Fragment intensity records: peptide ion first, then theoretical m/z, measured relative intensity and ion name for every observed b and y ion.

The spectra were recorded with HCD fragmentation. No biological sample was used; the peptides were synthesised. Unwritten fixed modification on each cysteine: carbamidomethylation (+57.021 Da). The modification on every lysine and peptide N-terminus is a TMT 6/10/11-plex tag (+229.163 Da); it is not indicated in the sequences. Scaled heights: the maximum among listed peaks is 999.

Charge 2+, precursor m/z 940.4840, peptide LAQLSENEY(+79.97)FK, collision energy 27
343.25	999	b1
376.28	779	y1
414.29	739	b2
523.34	310	y2
542.35	809	b3
655.43	779	b4
733.84	40	y9²⁺
742.47	330	b5
766.37	290	y3
871.51	410	b6
895.42	130	y4
985.55	150	b7
1009.46	360	y5
1114.59	150	b8
1138.50	90	y6
1225.53	490	y7
1338.62	260	y8
1466.68	60	y9
1504.69	180	b10
1537.71	280	y10

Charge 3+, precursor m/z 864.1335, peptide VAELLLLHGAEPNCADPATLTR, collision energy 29
175.12	30	y1
276.17	20	y2
329.24	30	b1
329.70	10	y6²⁺
389.25	20	y3
490.30	10	y4
529.32	30	b3
559.86	240	b8²⁺
588.37	250	b9²⁺
608.29	150	y11²⁺
623.89	290	b10²⁺
642.40	50	b4
658.39	749	y6
688.41	999	b11²⁺
755.49	170	b5
773.42	40	y7
793.96	40	b13²⁺
805.37	260	y15²⁺
844.45	40	y8
861.92	40	y16²⁺
868.57	290	b6
873.97	20	b14²⁺
909.49	40	b15²⁺
967.01	589	b16²⁺
981.65	270	b7
1004.48	20	y9
1031.54	20	y19²⁺
1051.05	20	b18²⁺
1118.71	30	b8
1131.58	20	y21²⁺
1215.58	470	y11
1246.77	20	b10
1344.62	60	y12
1375.81	40	b11
1415.66	50	y13
1472.68	170	y14

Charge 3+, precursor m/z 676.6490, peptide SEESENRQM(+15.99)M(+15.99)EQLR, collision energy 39
175.12	999	y1
288.20	118	y2
317.20	118	b1
416.26	353	y3
446.24	235	b2
531.26	470	b7²⁺
545.30	176	y4
575.29	470	b3
595.29	176	b8²⁺
619.29	118	y9²⁺
662.32	235	b4
668.80	118	b9²⁺
791.36	353	b5
905.40	176	b6

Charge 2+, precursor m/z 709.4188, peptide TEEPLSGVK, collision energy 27
331.22	220	b1
376.28	519	y1
460.26	420	b2
475.34	40	y2
532.37	190	y3
589.30	999	b3
619.40	190	y4
732.48	40	y5
799.44	110	b5
829.53	899	y6
886.47	110	b6
943.49	50	b7
958.58	210	y7
1042.56	160	b8
1087.62	110	y8

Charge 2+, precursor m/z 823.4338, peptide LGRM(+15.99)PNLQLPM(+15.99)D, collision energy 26
281.08	50	y2
343.25	60	b1
378.13	999	y3
400.28	10	b2
491.22	140	y4
514.30	10	b7²⁺
556.38	30	b3
578.33	190	b8²⁺
619.28	20	y5
634.87	490	b9²⁺
683.40	60	b10²⁺
703.41	60	b4
756.92	180	b11²⁺
914.51	20	b6
943.46	30	y8
1027.59	50	b7
1155.65	130	b8
1268.73	529	b9
1303.61	30	y11

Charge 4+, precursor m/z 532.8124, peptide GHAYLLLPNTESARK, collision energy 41
212.63	150	b2²⁺
248.15	220	b3²⁺
287.19	40	b1
329.68	480	b4²⁺
345.73	70	y4²⁺
376.28	180	y1
377.88	30	y8³⁺
386.22	180	b5²⁺
410.25	20	y5²⁺
424.25	320	b2
442.76	10	b6²⁺
460.77	50	y6²⁺
495.29	500	b3
517.79	130	y7²⁺
566.32	999	y8²⁺
622.86	200	y9²⁺
658.35	290	b4
679.40	80	y10²⁺
690.45	20	y4
735.95	30	y11²⁺
771.44	120	b5
884.52	30	b6
920.54	10	y6
1034.58	20	y7
1131.63	30	y8

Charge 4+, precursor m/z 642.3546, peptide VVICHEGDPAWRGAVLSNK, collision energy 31
376.28	57	y1
419.74	151	b5²⁺
428.31	57	b2
484.27	264	b6²⁺
490.32	19	y2
512.78	57	b7²⁺
541.39	94	b3
570.29	547	b8²⁺
577.35	75	y3
622.67	94	y15³⁺
626.33	75	b15³⁺
630.37	38	y9²⁺
664.02	19	b16³⁺
676.01	19	y16³⁺
690.43	38	y4
701.42	226	b4
714.42	999	y11²⁺
771.93	57	y12²⁺
800.44	452	y13²⁺
838.48	38	b5
864.97	302	y14²⁺
933.49	57	y15²⁺
938.99	38	b15²⁺
995.53	19	b16²⁺

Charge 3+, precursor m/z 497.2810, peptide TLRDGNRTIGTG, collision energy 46
177.09	330	y2
234.11	60	y3
300.71	549	b3²⁺
331.22	969	b1
347.19	90	y4
358.22	619	b4²⁺
386.73	60	b5²⁺
443.75	300	b6²⁺
444.30	689	b2
604.34	50	y6
718.38	120	y7
775.41	999	y8
886.49	70	b6
890.43	200	y9

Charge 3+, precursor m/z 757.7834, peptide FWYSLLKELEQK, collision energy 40
376.28	869	y1
377.24	999	b1
504.33	490	y2
563.32	470	b2
633.38	360	y3
698.92	200	b7²⁺
726.38	450	b3
729.97	160	y8²⁺
746.46	290	y4
763.44	310	b8²⁺
773.48	340	y9²⁺
813.41	340	b4
855.02	200	y10²⁺
875.50	380	y5
926.50	260	b5
948.06	300	y11²⁺
948.54	190	b11²⁺
1232.76	190	y6

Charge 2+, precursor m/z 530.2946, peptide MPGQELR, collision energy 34
175.12	420	y1
288.20	909	y2
350.19	30	y6²⁺
361.21	839	b1
417.25	10	y3
515.28	90	b3
545.30	10	y4
602.33	40	y5
643.34	230	b4
699.38	999	y6
772.39	839	b5
885.47	160	b6

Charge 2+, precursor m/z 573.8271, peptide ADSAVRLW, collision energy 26
205.10	180	y1
301.21	130	b1
318.18	160	y2
415.24	879	b6²⁺
416.23	919	b2
471.78	410	b7²⁺
673.37	190	b5
731.42	999	y6
846.45	260	y7